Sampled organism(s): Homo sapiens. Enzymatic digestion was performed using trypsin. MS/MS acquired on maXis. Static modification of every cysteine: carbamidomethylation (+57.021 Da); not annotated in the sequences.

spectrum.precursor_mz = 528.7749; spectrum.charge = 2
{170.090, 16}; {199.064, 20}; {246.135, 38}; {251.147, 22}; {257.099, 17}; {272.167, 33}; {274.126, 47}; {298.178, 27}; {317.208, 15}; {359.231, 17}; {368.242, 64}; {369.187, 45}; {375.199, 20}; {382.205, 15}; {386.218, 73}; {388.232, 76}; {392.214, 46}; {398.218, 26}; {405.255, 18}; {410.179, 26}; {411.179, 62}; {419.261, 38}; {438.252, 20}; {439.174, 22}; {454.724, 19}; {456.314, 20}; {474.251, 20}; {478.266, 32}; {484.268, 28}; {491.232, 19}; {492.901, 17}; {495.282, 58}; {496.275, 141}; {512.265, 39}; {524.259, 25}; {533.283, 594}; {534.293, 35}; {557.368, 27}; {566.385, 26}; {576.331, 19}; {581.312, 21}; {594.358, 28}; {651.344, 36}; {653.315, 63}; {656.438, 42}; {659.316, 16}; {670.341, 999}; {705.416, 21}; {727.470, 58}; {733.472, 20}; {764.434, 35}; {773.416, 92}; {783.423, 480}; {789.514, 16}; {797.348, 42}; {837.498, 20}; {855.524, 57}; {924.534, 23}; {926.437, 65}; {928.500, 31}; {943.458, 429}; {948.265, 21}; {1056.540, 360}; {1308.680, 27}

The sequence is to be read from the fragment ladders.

Precursor at m/z 528.7749 and 2+, hence neutral mass 1055.535 Da.

y ladder from the C-terminus, baseline water + proton = 19.018:
y2 272.167: +253.149 = tentatively P + R, order unknown
y3 386.218: +114.051 = N
y4 533.283: +147.065 = F
y5 670.341: +137.058 = H
y6 783.423: +113.082 = L/I
y7 943.458: +160.035 = C(+57.02)
MH+ - last y ion: 113.08 = L/I

Beginning at a proton (1.007), read the b ions from the N-terminus:
b2 274.126: +273.119 = tentatively C(+57.02) + L/I, or S + W, order unknown
b4 524.259: +250.133 = tentatively H + L/I, order unknown

So far the sequence reads LCLHFN[gap 253.149], with masses in place of the unread parts. L is written for L/I.

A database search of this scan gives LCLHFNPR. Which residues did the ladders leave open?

The gap of 253.149 is PR, calculated 253.154.
Its calculated mass is 1055.533 Da, and the precursor gives 1055.535.

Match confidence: 99%
Peak assignments: 670.341: y5; 533.283: y4; 783.423: y6; 943.458: y7; 1056.540: precursor; 386.218: y3; 926.437: y7-NH3; 653.315: b5-H2O; 411.179: int CLH; 274.126: b2; 392.214: y6++; 369.187: y3-NH3; 272.167: y2; 398.218: int LHF; 524.259: b4